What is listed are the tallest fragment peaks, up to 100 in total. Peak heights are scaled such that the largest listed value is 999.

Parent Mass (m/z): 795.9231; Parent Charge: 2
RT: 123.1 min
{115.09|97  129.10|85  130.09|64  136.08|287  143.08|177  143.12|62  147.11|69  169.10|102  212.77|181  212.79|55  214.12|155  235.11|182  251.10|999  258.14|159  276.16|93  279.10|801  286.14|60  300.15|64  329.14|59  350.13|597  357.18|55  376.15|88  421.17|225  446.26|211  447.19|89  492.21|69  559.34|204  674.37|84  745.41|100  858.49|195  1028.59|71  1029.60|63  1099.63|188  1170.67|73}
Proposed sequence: DYAAAAGILADLGIEK
Match confidence: 0.99
Modified residues: none
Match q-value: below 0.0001
Observed mass: 1589.832 Da
Stretches of unproven order: D1-Y2, A6-I8, G13-I14
Fragment ions:
mz,ion
251.10,a2+
279.10,b2+
350.13,b3+
136.08,Imm-Y
421.17,b4+
446.26,y4+
559.34,y5+
858.49,y8+
1099.63,y11+
235.11,internal YA
143.08,internal AA
258.14,y2-H2O+
214.12,internal AAA
745.41,y7+
115.09,internal AA-CO
276.16,y2+
129.10,y1-H2O+
674.37,y6+
1170.67,y12+
147.11,y1+
492.21,b5+
300.15,internal LAD
130.09,y1-NH3+
286.14,internal DLG
357.18,internal ADLG

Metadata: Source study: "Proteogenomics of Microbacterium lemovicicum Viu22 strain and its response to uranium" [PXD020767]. The sample originates from Microbacterium sp. LEw-1055. Sample details: strain: Viu22. Enzyme: trypsin. The mass spectrometer used for acquisition was Q Exactive HF.